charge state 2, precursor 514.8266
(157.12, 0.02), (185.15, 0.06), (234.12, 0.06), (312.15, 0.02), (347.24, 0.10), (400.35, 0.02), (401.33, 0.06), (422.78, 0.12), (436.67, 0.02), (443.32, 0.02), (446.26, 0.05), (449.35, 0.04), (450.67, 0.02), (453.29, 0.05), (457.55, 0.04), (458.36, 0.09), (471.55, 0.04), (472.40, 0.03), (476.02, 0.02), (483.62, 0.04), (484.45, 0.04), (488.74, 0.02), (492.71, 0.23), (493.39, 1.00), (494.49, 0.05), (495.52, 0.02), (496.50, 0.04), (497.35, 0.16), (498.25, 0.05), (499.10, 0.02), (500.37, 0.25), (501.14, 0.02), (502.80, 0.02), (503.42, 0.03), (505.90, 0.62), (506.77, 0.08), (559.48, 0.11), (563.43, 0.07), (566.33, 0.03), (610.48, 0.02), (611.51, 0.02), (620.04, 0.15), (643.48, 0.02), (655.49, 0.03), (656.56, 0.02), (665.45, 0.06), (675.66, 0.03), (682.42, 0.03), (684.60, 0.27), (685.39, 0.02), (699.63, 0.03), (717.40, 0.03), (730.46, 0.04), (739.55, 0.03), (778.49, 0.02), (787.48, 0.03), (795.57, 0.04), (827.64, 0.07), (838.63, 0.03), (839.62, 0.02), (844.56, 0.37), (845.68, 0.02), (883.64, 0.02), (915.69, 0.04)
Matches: {"LAGGK(+43.01)LVLSK": "90%"}
Molecular formula: C46H85N13O13
Backbone bonds with an ion: 8 of 9
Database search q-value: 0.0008
From protein: Transition state regulatory protein AbrB (abrB, P08874)
Protein positions: 69-78
Residues the ladder does not order: S9-K10
Ions assigned: a2+ at 157.12, b2+ at 185.15, y2+ at 234.12, y3+ at 347.24, y8++ at 422.78, y4+ at 446.26, b5-NH3+ at 453.29, y9++ at 458.36, prec-H2O++ at 505.90, y5+ at 559.48, b6-NH3+ at 566.33, b7-NH3+ at 665.45, b7+ at 682.42, y6+ at 730.46, b8-NH3+ at 778.49, y7+ at 787.48, b8+ at 795.57, y8+ at 844.56, y8+ M+1 at 845.68

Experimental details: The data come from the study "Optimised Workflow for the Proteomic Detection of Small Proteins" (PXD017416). Species sampled: Bacillus subtilis subsp. subtilis str. 168. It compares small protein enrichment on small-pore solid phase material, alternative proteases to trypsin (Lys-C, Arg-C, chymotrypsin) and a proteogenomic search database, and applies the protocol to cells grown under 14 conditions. Conditions of this sample: strain: 168 trp+; material: cells; extract: Lys-C digest; method: LTQ Orbitrap Elite, CID. Proteins were subjected to digestion with trypsin. Precursor fragmentation: CID. MS2 resolution: low (0.5 m/z tolerance).